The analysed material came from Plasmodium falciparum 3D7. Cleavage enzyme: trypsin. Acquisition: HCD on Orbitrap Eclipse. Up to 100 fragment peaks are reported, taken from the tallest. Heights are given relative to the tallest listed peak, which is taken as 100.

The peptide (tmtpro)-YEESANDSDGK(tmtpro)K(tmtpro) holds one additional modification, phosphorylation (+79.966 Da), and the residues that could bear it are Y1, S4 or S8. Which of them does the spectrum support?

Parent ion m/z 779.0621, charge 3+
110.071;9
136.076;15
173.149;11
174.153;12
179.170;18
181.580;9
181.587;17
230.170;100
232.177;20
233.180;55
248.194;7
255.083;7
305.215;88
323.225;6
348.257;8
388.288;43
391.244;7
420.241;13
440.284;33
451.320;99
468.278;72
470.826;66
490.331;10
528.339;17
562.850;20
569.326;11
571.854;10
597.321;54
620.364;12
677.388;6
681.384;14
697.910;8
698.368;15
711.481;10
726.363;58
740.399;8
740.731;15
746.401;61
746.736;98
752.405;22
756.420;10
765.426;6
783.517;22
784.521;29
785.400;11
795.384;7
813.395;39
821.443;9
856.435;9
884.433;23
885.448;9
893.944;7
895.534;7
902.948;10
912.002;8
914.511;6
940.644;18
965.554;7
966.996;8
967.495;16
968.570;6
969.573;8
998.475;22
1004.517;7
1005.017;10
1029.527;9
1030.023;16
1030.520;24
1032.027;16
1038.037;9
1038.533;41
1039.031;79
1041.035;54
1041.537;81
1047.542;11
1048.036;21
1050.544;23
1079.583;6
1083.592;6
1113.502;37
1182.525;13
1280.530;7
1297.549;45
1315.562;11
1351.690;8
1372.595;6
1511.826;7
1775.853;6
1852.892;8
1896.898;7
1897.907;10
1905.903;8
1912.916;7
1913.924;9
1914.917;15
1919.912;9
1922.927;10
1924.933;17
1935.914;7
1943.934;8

The peptide is (tmtpro)-YEESANDS(ph)DGK(tmtpro)K(tmtpro); the site is S8. S8 accounts for b4 at 813.395, b5 at 884.433 and b7 at 1113.502, which S4 cannot do. Evidence: b1 at 468.278, b2 at 597.321 and b3 at 726.363. Fits S8. Does not fit Y1.

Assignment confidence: very strong
Fragment matches: y1 451.32, precursor-H3PO4^3+ isotope 746.74, intact tag 305.22, b1 468.28, y3^2+ 470.83, precursor-H3PO4^3+ 746.40, b3 726.36, b2 597.32, b9-H3PO4 1297.55, b4 813.40, b7 1113.50, a1 440.28, b5 884.43, b6 998.48, y5-H3PO4^2+ 562.85, y3 940.64, y4^2+ 528.34, a3 698.37, imm Y 136.08, b8-H3PO4 1182.53, y6-H3PO4^2+ 620.36, a2 569.33, a4 785.40, y9-H3PO4^2+ 756.42, a5 856.44, y9-H3PO4 1511.83, b11-H3PO4^2+ 893.94, b4-H2O 795.38, y7-H3PO4^2+ 677.39